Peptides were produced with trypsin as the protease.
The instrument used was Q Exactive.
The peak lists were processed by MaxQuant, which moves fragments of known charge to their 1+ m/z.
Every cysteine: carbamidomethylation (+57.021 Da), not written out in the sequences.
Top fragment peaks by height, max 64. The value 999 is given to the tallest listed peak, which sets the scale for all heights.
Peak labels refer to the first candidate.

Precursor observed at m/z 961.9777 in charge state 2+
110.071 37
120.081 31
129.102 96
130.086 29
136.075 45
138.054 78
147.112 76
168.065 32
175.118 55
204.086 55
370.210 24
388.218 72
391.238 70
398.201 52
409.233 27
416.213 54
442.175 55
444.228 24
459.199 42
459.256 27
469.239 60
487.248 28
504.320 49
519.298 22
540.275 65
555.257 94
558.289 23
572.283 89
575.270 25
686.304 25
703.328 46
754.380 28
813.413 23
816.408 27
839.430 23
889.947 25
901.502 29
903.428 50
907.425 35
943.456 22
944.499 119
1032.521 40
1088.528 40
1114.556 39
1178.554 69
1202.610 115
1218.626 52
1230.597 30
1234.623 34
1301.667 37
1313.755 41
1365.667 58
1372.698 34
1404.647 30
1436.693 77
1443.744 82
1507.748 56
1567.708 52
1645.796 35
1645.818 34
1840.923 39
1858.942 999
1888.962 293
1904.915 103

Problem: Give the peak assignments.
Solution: 147.112 y1 +K, 391.238 y3 +IM, 519.298 y4 +Q, 901.502 y7 +RPE, 1032.521 y8 +M, 1218.626 y10 +SV, 1365.667 y11 +M[Oxidation], 1436.693 y12 +A, 1507.748 y13 +A, 754.380 y13++, 839.430 y15++ +GI, 889.947 y16++ +T, 416.213 b5, 487.248 b6 +A, 558.289 b7 +A, 1178.554 b12, 1404.647 b14 +PE, 1645.796 b16 +QI, 129.102 y1-H2O, 130.086 y1-NH3, 1114.556 y9-NH3, 1301.667 y11-CH4SO, 1372.698 y12-CH4SO, 1443.744 y13-CH4SO, 398.201 b5-H2O, 469.239 b6-H2O, 540.275 b7-H2O, 388.218 a5, 459.256 a6

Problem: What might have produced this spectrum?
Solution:
  SGTGIAAM[Oxidation]SVMRPEQIMK (confidence 0.90)
  SGTGIAAMSVM[Oxidation]RPEQIMK (confidence 0.05)

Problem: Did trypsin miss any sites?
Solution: None present.